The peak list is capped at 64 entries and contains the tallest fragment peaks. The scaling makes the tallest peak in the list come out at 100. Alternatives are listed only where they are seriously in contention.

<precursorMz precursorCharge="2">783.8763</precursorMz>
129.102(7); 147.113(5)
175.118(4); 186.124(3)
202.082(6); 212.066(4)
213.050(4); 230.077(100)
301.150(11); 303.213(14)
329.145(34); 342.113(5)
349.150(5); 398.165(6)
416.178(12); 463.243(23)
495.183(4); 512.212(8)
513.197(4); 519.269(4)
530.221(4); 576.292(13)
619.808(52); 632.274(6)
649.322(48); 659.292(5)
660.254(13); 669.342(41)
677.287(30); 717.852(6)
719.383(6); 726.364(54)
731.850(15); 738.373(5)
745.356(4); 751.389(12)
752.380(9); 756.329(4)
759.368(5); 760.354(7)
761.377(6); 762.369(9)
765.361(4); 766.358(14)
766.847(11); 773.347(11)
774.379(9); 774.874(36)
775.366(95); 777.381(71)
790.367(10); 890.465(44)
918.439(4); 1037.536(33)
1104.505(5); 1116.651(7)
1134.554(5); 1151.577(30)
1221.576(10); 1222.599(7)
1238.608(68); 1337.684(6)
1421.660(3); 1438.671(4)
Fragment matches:
y1 +K 147.113
y2 +R 303.213
y3 +C(cam) 463.243
y4 +W 649.322
y5 +Q 777.381
y6 +I 890.465
y7 +F 1037.536
y7++ 519.269
y8 +N 1151.577
y8++ 576.292
y9 +S 1238.608
y9++ 619.808
y10 +V 1337.684
y10++ 669.342
y11++ +N 726.364
b2 +DN 230.077
b3 +V 329.145
b4 +S 416.178
b5 +N 530.221
b6 +F 677.287
b7 +I 790.367
b9 +QW 1104.505
y1-H2O 129.102
y5-NH3 760.354
y8-NH3 1134.554
y9-NH3 1221.576
y11-NH3++ 717.852
b2-H2O 212.066
b2-NH3 213.050
b4-H2O 398.165
b5-H2O 512.212
b5-NH3 513.197
b7-NH3 773.347
a2 202.082
a3 301.150
precursor-H2O++ 774.874
precursor-NH3++ 775.366
int(SNF) 349.150
Leading candidate: DNVSNFIQWC(cam)RK 99%
Mods: carbamidomethylation on C10
Share of listed intensity explained: 84%
Neutral mass: 1565.738 Da

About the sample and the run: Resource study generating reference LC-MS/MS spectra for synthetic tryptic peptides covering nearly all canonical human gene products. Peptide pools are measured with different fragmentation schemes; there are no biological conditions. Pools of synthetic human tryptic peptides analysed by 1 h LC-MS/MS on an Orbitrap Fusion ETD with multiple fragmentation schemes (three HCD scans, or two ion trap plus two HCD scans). Recorded for this sample: run type: standard. MS/MS fragmentation: HCD. The peptides are synthetic standards.